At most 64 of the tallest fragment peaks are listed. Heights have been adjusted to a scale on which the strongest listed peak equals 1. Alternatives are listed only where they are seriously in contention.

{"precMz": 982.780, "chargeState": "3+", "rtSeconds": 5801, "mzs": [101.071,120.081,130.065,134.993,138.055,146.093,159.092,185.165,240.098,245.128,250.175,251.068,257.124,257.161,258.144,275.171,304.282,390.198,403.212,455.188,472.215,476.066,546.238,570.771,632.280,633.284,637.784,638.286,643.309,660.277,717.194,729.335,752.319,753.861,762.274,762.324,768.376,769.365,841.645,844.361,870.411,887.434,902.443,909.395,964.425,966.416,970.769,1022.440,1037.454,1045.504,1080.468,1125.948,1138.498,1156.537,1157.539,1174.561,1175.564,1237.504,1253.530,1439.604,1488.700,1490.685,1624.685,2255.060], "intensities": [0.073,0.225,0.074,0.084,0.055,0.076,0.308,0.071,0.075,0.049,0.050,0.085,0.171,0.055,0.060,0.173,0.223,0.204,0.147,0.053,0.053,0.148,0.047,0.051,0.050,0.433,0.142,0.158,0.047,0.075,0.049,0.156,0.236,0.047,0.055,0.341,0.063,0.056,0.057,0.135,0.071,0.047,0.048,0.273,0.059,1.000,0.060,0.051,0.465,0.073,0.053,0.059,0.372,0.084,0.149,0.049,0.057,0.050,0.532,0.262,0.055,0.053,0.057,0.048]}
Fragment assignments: 275.171 y2, 390.198 y3, 633.284 y5, 762.324 y6, 909.395 y7, 966.416 y8, 1037.454 y9, 1138.498 y10, 1253.530 y11, 1439.604 y12, 1624.685 y14, 1157.539 b20^2, 257.161 y2-H2O, 258.144 y2-NH3, 1490.685 b13-NH3, 101.071 imm(Q), 120.081 imm(F), 159.092 imm(W)
Peptide candidates:
1. SETRKWTGTQFGQWDTAGFENEDQK [0.99]
Modified residues: none
Elemental formula: C128H184N36O45
Bond coverage: 11 of 24
Species: Homo sapiens
Order not fixed by the main ion series: S1-F11, G12-Q13, N21-E22, Q24-K25

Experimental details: The sample was prepared from Homo sapiens. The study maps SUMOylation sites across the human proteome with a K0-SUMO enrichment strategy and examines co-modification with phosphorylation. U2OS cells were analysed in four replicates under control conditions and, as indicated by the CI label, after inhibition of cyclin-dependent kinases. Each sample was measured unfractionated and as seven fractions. Sample conditions: strain: U2OS; material: cells; extract: SUMO-modified peptides enriched; method: Q Exactive HF, unfractionated; fraction: unfractionated. Fragmentation was carried out by HCD.